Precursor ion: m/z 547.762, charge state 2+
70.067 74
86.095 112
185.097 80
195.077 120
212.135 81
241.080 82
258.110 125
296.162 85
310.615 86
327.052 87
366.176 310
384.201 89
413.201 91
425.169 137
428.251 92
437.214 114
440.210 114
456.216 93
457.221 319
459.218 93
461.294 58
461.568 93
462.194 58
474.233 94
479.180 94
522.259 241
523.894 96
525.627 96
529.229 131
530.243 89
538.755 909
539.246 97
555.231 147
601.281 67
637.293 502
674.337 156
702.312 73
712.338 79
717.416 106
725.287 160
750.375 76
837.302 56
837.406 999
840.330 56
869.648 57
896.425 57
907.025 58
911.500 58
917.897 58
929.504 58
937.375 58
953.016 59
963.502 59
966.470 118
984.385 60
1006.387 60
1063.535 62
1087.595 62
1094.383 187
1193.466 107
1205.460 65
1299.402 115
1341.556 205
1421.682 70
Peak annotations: 522.259 (y4); 637.293 (y5); 750.375 (y6); 837.406 (y7); 258.110 (b2); 457.221 (b8²⁺); 241.080 (b2-NH3); 440.210 (b4-H2O); 538.755 (parent-H2O²⁺); 539.246 (parent-NH3²⁺); 456.216 (int(DRPS)); 70.067 (imm P); 86.095 (imm L/I)
Proposed peptides:
- QESLDRPSY | 99%
Molecular formula: C46H71N13O18 | Bond coverage: 5 of 8 | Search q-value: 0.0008 | Species: Homo sapiens

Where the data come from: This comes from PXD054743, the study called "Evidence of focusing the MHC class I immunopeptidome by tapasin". The sample was sourced from Homo sapiens. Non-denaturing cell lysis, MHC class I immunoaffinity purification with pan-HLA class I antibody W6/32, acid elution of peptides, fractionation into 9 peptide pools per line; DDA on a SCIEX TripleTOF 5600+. The sample: strain: LCL 721.220; material: B-lymphoblast cell line; genotype: HLA-B*44:02 with tapasin; extract: MHC class I immunoaffinity purified peptides, acid eluted; fraction: 7. Protease digestion: not performed. Measured on TripleTOF 5600.